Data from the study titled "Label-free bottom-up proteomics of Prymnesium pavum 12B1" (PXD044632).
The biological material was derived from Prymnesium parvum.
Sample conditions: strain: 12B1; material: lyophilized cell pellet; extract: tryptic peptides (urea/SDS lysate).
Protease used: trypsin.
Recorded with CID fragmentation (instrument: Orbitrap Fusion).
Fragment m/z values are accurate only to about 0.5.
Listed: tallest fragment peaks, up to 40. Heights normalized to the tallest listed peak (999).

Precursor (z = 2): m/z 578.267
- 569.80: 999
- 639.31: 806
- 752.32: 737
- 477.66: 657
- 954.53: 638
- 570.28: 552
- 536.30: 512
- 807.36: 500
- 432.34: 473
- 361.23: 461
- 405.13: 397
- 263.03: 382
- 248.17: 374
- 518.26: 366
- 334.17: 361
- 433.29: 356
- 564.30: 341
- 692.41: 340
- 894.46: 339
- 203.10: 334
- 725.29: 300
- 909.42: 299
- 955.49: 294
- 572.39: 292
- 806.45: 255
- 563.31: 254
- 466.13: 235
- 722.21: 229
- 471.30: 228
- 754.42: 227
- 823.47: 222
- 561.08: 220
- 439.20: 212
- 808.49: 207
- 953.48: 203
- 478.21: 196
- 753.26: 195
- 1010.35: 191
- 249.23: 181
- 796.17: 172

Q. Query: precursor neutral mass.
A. Subtract 1.00728 from the m/z and multiply the result by 2: 1154.519 Da.

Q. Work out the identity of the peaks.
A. 203.10: b2, 248.17: y2, 361.23: y3, 432.34: y4, 563.31: y5, 806.45: y7, 953.48: y8

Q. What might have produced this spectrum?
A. SDFDQMALTK, near certain, 99%

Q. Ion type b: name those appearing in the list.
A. b2.

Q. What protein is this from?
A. cGMP-dependent protein kinase (AB1Y20_003056, A0AB34JCB7), residues 450 to 459.

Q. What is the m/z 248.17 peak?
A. The ion y2 gives the peak at m/z 248.17; it corresponds to the last 2 residues (TK), charge 1+.